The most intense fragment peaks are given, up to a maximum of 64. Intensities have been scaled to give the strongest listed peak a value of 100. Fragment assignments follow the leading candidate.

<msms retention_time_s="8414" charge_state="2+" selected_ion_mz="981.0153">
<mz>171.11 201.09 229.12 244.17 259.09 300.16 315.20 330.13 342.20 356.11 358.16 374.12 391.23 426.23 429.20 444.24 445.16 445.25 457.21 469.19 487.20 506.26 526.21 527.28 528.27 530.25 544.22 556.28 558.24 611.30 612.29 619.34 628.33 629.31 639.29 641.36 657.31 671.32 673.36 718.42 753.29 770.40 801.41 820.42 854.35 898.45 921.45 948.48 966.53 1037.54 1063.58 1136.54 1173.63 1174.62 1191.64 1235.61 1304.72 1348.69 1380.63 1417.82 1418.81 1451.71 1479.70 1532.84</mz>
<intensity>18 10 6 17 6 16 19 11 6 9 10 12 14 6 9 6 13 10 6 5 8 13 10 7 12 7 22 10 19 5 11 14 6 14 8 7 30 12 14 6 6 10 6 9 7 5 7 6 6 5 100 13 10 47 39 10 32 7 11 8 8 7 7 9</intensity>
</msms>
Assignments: 244.17 y2 +PK, 391.23 y3 +F, 506.26 y4 +D, 619.34 y5 +I, 718.42 y6 +V, 966.53 y8 +TF, 1063.58 y9 +P, 1191.64 y10 +Q, 1304.72 y11 +I, 1417.82 y12 +L, 1532.84 y13 +D, 171.11 b2 +VA, 300.16 b3 +E, 429.20 b4 +E, 544.22 b5 +D, 657.31 b6 +L, 770.40 b7 +I, 898.45 b8 +Q, 1173.63 y10-H2O, 1174.62 y10-NH3, 526.21 b5-H2O, 639.29 b6-H2O, 629.31 a6, 201.09 int(AE), 229.12 int(DL), 259.09 int(EE), 330.13 int(AEE), 342.20 int(DLI), 356.11 int(EED-H2O), 358.16 int(EDL), 374.12 int(EED), 445.16 int(AEED), 445.25 int(PTFV), 487.20 int(EEDL), 673.36 int(PTFVID)
Leading candidate: VAEEDLIQPTFVIDFPK (prob. 0.99)
Mods: none | Formula: C92H141N19O28 | Calculated monoisotopic mass: 1960.0193 Da | Intensity explained: 70% | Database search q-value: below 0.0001 | Source protein: Lysine--tRNA ligase (lysS, O67258) | Position in protein: 465-481 | Residues whose order the peaks leave open: V1-A2, T10-F11, P16-K17

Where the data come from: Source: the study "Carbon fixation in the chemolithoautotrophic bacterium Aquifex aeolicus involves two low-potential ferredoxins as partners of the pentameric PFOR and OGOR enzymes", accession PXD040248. Sample species: Aquifex aeolicus. The sample: strain: VF5; material: cells; medium: SME mineral medium with thiosulfate under H2/CO2; time: late exponential phase; extract: total protein extract (5% SDS), S-Trap digestion. Protease used: trypsin. The mass spectrometer used was Q Exactive, with HCD as the fragmentation method.